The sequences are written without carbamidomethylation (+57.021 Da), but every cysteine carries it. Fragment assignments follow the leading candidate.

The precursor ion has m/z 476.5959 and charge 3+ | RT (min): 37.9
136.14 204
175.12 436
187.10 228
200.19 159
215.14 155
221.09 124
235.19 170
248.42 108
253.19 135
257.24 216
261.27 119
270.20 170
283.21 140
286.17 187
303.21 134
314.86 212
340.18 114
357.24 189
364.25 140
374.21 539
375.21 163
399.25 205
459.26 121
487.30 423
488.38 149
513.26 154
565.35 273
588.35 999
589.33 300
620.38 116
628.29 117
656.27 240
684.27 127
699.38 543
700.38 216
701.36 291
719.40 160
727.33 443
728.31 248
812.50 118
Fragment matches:
- 175.12: y1
- 303.21: y2
- 374.21: y3
- 487.30: y4
- 588.35: y5
- 701.36: y6
- 270.20: b2
- 399.25: b3
- 200.19: b3 2+
- 656.27: b5
- 727.33: b6
- 364.25: b6 2+
- 286.17: y2-NH3
- 253.19: b2-NH3
- 628.29: a5
- 375.21: y3 13C
- 488.38: y4 13C
- 589.33: y5 13C
- 728.31: b6 13C
Peptide: LREPCALTLAQR [0.99]
Modifications: only the fixed ones; Formula: C60H106N20O18S; Monoisotopic mass: 1426.7715 Da; Precursor error: -3.9 ppm; Intensity explained: 59%; Bond coverage: 9 of 11; Precursor neutral mass: 1426.766 Da; Residues whose order the peaks leave open: L1-R2, P4-C5

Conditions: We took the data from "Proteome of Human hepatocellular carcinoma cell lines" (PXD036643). The sample was sourced from Homo sapiens. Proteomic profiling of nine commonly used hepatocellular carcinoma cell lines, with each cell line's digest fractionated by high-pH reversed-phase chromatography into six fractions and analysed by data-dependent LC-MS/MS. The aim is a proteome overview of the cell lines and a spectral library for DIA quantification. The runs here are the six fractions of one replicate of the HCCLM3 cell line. Cells lysed in T-PER with sonication, FASP trypsin digestion, high-pH reversed-phase tip fractionation into six fractions; nanoLC C18 80-min gradient on Orbitrap Fusion Lumos, DDA with HCD and ion-trap MS2. Conditions of this sample: run type: fraction series; strain: HCCLM3; material: cultured cells; health: hepatocellular carcinoma; medium: DMEM with 10% fetal bovine serum; extract: whole-cell lysate tryptic peptides, high-pH reversed-phase fractionated; fraction: 5. The sample was digested using trypsin. Ions fragmented via HCD. MS2 resolution: low (0.5 m/z tolerance).